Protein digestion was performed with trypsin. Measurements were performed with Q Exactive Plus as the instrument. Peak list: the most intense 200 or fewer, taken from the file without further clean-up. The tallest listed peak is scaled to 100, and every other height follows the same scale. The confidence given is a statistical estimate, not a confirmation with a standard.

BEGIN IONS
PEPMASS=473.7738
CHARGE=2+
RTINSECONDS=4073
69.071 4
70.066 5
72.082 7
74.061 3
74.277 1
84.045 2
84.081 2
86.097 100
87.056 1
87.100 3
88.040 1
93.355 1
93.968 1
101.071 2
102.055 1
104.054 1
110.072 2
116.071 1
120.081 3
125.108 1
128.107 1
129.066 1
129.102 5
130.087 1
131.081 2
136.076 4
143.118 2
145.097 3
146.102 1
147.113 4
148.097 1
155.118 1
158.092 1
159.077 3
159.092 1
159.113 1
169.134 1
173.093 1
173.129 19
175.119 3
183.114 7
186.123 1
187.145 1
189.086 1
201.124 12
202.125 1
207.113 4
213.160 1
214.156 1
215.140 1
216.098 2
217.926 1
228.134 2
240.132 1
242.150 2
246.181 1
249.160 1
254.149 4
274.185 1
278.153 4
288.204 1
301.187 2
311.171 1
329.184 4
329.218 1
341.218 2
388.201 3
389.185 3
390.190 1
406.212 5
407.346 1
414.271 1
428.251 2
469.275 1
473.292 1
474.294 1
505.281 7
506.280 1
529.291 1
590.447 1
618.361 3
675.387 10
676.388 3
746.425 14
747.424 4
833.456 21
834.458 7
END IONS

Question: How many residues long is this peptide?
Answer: Residue count: 9.

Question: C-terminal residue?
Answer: Lysine, i.e. K.

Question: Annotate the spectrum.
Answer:
ion	m/z
y1 +K	147.11
y2 +M	278.15
y3 +Q	406.21
y4 +V	505.28
y5 +I	618.36
y6 +G	675.39
y7 +A	746.43
y8 +S	833.46
b2 +IS	201.12
b4 +AG	329.18
y1-H2O	129.10
y1-NH3	130.09
y3-H2O	388.20
y3-NH3	389.19
b2-H2O	183.11
b3-H2O	254.15
b4-H2O	311.17
a2	173.13
a4	301.19
internal AG	129.07
internal SA-CO	131.08
internal SA	159.08
internal IV	213.16
internal SAG	216.10
internal VQ	228.13
internal AGI	242.15
internal IVQ	341.22
imm V	72.08
imm Q-NH3	84.05
imm K-NH3	84.08
imm L/I	86.10
imm Q	101.07
imm M	104.05
imm L/I isotope	87.10
b2 isotope	202.13
y3-NH3 isotope	390.19
y4 isotope	506.28
y6 isotope	676.39
y7 isotope	747.42
y8 isotope	834.46

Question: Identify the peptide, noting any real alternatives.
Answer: ISAGIVQMK (confidence 99%)

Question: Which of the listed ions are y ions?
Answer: y1, y2, y3, y4, y5, y6, y7 and y8.